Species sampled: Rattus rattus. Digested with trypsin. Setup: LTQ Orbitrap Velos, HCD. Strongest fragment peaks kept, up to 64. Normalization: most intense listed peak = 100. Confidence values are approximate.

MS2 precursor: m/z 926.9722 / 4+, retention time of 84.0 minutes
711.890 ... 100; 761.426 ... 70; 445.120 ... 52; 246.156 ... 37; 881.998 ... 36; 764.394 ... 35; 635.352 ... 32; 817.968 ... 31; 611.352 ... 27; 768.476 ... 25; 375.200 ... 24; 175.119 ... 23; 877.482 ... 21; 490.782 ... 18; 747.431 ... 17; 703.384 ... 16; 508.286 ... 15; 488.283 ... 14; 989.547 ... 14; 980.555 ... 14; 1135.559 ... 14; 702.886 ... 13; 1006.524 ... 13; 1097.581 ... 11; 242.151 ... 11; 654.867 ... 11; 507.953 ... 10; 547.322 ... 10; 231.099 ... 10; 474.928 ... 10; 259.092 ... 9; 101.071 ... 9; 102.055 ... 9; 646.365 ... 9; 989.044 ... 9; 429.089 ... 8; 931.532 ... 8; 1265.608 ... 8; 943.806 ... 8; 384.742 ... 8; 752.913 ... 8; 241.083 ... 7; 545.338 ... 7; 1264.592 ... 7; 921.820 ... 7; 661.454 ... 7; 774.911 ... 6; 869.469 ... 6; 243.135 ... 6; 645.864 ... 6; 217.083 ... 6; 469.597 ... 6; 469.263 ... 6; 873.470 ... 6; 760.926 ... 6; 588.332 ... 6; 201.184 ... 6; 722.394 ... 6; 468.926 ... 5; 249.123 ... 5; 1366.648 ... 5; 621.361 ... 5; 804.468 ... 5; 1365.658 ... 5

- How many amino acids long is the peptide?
  Residue count: 29.

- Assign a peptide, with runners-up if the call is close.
  [+304.2054]-GRLHPDLQSNVLQVDSEFTEEEIEFLEAR
Chance of being right: 0.99

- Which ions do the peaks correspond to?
  101.071 immonium Q
102.055 immonium E
175.119 y1
217.083 internal SE
231.099 internal TE
241.083 internal EE-H2O
242.151 internal LQ
243.135 internal EI
246.156 y2
249.123 internal FT
259.092 internal EE
375.200 y3
384.742 b4++
474.928 b10+++
488.283 y4
490.782 b6++
507.953 b11+++
508.286 b11+++ iso1
547.322 b7++
588.332 b13+++
611.352 b8++
621.361 b14+++
635.352 y5
645.864 b9-H2O++
646.365 b9-NH3++
654.867 b9++
702.886 b10-H2O++
703.384 b10-NH3++
711.890 b10++
752.913 b11-NH3++
761.426 b11++
764.394 y6
768.476 b4
817.968 b12++
877.482 y7
881.998 b13++
931.532 b14++
980.555 b6
989.044 b15++
989.547 b15++ iso1
1006.524 y8
1135.559 y9
1264.592 y10
1265.608 y10 iso1
1365.658 y11
1366.648 y11 iso1